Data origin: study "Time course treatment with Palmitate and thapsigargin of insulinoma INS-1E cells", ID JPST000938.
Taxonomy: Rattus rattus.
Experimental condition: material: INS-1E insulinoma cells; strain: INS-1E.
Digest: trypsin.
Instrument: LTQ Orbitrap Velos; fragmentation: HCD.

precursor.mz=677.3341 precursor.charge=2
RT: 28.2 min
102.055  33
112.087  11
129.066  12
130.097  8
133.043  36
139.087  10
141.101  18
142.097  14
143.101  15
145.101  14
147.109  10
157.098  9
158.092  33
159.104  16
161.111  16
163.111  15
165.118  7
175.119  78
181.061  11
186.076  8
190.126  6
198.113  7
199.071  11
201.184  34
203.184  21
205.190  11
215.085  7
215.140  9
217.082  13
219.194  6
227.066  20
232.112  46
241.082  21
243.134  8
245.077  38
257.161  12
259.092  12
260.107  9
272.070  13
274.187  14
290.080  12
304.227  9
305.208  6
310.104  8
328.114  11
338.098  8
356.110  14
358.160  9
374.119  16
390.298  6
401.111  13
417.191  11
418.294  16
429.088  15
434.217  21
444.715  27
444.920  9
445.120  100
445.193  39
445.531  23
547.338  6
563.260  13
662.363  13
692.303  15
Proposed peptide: [iTRAQ8plex]-IEDEEC[Carbamidomethyl]VR (99%)
Theoretical neutral mass: 1352.6549 Da
Precursor mass error: -0.9 ppm
Matched intensity: 32%
Bond coverage: 7 of 7
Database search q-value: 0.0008
From protein: Parafibromin (Cdc73, Q4V8C8)
Marked peaks:
102.055: imm. E
112.087: imm. R-17
133.043: imm. C(cam)
158.092: y1-17
175.119: y1
257.161: y2-17
274.187: y2
305.208: tag ion
356.110: internal EDE-18
374.119: internal EDE
390.298: a1
417.191: y3-17
418.294: b1
434.217: y3
547.338: b2
563.260: y4
662.363: b3
692.303: y5